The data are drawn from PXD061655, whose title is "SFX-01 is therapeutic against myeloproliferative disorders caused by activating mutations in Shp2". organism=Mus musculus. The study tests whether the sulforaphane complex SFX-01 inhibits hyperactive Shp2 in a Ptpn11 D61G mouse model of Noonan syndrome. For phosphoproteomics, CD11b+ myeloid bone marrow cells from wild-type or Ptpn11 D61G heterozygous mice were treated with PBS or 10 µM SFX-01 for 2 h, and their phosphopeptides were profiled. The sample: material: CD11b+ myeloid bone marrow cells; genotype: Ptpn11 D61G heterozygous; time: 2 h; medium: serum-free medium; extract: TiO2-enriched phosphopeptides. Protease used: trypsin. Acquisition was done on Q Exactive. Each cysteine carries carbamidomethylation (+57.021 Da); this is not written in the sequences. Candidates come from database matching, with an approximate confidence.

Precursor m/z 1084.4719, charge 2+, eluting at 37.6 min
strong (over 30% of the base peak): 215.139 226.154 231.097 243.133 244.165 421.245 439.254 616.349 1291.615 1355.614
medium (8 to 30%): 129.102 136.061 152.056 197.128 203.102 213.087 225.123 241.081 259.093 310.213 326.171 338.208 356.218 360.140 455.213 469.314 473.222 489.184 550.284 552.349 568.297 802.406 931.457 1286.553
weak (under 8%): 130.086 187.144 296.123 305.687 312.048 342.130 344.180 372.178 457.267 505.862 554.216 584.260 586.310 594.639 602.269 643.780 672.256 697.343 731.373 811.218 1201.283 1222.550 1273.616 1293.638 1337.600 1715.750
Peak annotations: 244.165: y2; 469.314: y4; 616.349: y5; 731.373: y6; 802.406: y7; 931.457: y8; 243.133: b2; 356.218: b3; 457.267: b4; 586.310: b5; 129.102: y1-H2O; 130.086: y1-NH3; 226.154: y2-H2O; 552.349: y5-CH4SO; 1355.614: y12-H3PO4; 225.123: b2-H2O; 338.208: b3-H2O; 439.254: b4-H2O; 568.297: b5-H2O; 697.343: b6-H2O; 215.139: a2; 203.102: internal TE-CO; 213.087: internal TE-H2O; 231.097: internal TE; 241.081: internal EE-H2O; 259.093: internal EE; 326.171: internal ITE-H2O; 342.130: internal TEE-H2O; 344.180: internal ITE; 360.140: internal TEE; 473.222: internal ITEE
Rank 1: EIITEEPS(ph)EEEADM(ox)PKPK
Assignment confidence: very strong
Next best: none close
Mods: phosphorylation on S8 and oxidation on M14
Calculated mass: 2166.9280 Da
Intensity explained: 71%
Bonds covered: 10 of 17
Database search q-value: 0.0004
Protein match: Nucleolar RNA helicase 2 (Ddx21, Q9JIK5)
Protein positions: 111-128
Observed mass: 2166.929 Da